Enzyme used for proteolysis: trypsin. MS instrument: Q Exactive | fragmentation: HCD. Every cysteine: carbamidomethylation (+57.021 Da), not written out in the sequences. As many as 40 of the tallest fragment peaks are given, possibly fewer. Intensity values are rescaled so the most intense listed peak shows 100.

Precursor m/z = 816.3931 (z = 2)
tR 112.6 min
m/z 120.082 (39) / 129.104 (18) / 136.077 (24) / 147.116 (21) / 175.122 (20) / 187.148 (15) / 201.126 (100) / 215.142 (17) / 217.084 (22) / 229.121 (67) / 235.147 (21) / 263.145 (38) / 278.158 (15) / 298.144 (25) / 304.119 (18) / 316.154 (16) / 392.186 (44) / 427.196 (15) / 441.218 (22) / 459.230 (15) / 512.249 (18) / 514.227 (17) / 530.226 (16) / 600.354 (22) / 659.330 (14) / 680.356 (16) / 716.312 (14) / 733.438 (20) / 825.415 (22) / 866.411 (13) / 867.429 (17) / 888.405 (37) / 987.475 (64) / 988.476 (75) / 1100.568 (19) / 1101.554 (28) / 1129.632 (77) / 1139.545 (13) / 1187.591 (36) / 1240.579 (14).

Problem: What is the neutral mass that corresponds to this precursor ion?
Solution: It is 1630.772 Da, since (m/z − 1.00728) × 2 gives that value.

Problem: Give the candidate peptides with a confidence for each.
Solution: DLSESIVNDFAYMK
Probability: 99%
Also possible: none

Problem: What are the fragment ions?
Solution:
120.08 → imm F
129.10 → y1-H2O
136.08 → imm Y
147.12 → y1
201.13 → a2
217.08 → internal-SE
229.12 → b2
278.16 → y2
298.14 → b3-H2O
304.12 → internal-SES
316.15 → b3
441.22 → y3
514.23 → b5-H2O
659.33 → y5
888.41 → y7
987.48 → y8
988.48 → y8 iso1
1100.57 → y9
1187.59 → y10